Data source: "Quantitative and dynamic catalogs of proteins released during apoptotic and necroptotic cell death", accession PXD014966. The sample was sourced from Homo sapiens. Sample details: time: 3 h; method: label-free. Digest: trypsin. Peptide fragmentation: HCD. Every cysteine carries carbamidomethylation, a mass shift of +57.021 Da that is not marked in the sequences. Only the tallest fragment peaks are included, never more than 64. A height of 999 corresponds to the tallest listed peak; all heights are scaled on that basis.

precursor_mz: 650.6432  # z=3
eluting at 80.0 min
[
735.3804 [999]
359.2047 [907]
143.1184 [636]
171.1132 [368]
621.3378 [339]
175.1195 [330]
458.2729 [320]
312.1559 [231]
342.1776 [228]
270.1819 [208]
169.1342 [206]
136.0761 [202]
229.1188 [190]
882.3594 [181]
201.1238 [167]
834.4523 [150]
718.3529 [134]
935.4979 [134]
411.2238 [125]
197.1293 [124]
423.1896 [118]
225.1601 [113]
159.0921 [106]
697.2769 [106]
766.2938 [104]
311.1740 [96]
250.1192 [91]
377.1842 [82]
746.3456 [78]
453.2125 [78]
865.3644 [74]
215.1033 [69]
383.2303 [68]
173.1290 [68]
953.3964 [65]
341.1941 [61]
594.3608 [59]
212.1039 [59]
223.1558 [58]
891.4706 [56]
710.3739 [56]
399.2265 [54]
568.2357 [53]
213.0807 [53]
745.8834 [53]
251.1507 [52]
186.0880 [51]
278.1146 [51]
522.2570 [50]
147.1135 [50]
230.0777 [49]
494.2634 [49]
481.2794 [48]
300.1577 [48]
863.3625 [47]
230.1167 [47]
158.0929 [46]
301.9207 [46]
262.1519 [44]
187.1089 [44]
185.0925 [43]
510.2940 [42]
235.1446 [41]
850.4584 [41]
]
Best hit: DVVDNADGTQTVNYVPSR (prob. 99%)
Modifications: none | Molecular formula: C81H128N24O32 | Theoretical neutral mass: 1948.9126 Da | Error: -2.5 ppm | Bonds covered: 9 of 17 | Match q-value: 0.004 | Source protein: Filamin-A (FLNA, P21333) | Location: 1498-1515 | Organism: Homo sapiens | Observed mass: 1948.908 Da | Order not fixed by the main ion series: D1-V2, V3-Q10
Peak assignments:
[
735.3804 [999] y6
359.2047 [907] y3
143.1184 [636] unassigned
171.1132 [368] unassigned
621.3378 [339] y5
175.1195 [330] y1
458.2729 [320] y4
312.1559 [231] unassigned
342.1776 [228] y3-NH3
270.1819 [208] unassigned
169.1342 [206] int(VP-CO)
136.0761 [202] immonium Y
229.1188 [190] unassigned
882.3594 [181] unassigned
201.1238 [167] int(TV)
834.4523 [150] y7
718.3529 [134] y6-NH3
935.4979 [134] y8
411.2238 [125] unassigned
197.1293 [124] int(VP)
423.1896 [118] unassigned
225.1601 [113] unassigned
159.0921 [106] unassigned
697.2769 [106] unassigned
766.2938 [104] unassigned
311.1740 [96] y5++
250.1192 [91] int(NY-CO)
377.1842 [82] int(VNY)
746.3456 [78] unassigned
453.2125 [78] unassigned
865.3644 [74] unassigned
215.1033 [69] b2
383.2303 [68] unassigned
173.1290 [68] int(TV-CO)
953.3964 [65] unassigned
341.1941 [61] y3-H2O
594.3608 [59] unassigned
212.1039 [59] int(TQ-H2O)
223.1558 [58] unassigned
891.4706 [56] unassigned
710.3739 [56] unassigned
399.2265 [54] unassigned
568.2357 [53] unassigned
213.0807 [53] unassigned
745.8834 [53] unassigned
251.1507 [52] unassigned
186.0880 [51] int(NA)
278.1146 [51] int(NY)
522.2570 [50] unassigned
147.1135 [50] unassigned
230.0777 [49] int(DN)
494.2634 [49] unassigned
481.2794 [48] unassigned
300.1577 [48] unassigned
863.3625 [47] unassigned
230.1167 [47] int(TQ)
158.0929 [46] y1-NH3
301.9207 [46] unassigned
262.1519 [44] y2
187.1089 [44] a2
185.0925 [43] int(PS)
510.2940 [42] unassigned
235.1446 [41] unassigned
850.4584 [41] unassigned
]